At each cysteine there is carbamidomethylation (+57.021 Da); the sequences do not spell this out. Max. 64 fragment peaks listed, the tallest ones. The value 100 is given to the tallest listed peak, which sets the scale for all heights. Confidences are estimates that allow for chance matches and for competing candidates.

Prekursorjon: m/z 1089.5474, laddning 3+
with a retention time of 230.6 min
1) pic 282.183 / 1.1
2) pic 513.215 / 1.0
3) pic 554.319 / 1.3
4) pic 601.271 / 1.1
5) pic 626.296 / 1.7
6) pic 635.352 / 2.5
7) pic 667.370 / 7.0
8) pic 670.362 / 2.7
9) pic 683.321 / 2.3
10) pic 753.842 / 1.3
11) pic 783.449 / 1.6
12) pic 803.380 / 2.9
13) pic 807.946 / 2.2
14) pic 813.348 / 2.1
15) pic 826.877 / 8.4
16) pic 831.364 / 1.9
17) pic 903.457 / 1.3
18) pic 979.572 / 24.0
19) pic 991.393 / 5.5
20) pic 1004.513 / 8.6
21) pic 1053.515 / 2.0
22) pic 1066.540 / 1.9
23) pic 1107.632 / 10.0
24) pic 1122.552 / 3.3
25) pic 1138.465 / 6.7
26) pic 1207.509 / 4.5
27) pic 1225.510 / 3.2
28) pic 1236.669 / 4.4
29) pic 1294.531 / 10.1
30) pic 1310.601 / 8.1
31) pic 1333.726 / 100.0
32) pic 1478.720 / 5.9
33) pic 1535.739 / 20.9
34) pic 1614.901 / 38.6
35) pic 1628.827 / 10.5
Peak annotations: y6+ 670.362, y7+ +L 783.449, y9+ +PV 979.572, y11+ +GA 1107.632, y11++ 554.319, y12+ +E 1236.669, y13+ +P 1333.726, y13++ 667.370, y16+ +PAL 1614.901, y16++ 807.946, b6+ 601.271, b8+ +TE 831.364, b9+ +C 991.393, b10+ +F 1138.465, b11+ +S 1225.510, b8-H2O+ 813.348, b12-H2O+ 1294.531, int. LPA 282.183, int. PVLHST 635.352
Call: FPQGGNTECFSSLNLPALPEGAPVLHSTAVR
Assignment confidence: 90%
Molecular formula: C144H224N40O45S
Intensity explained: 73%
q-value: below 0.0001
Measured neutral mass: 3265.620 Da
Stretches of unproven order: F1-N6, T7-E8, S12-L15, P16-L18, G21-A22, P23-V24, H26-R31

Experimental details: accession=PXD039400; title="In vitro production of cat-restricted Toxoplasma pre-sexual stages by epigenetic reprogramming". The study's record names Homo sapiens and Toxoplasma gondii RH. Sample conditions: strain: RH AP2XII-1 mAID / AP2XI-2 mAID; material: infected human foreskin fibroblast cells; genotype: AP2XII-1 and AP2XI-2 conditional double knockdown (auxin-inducible degron); treatment: indole-3-acetic acid (AP2 depletion); time: 48 h; medium: DMEM with 10% fetal bovine serum. Digestion protease: trypsin. Measurements were performed with Q Exactive HF as the instrument.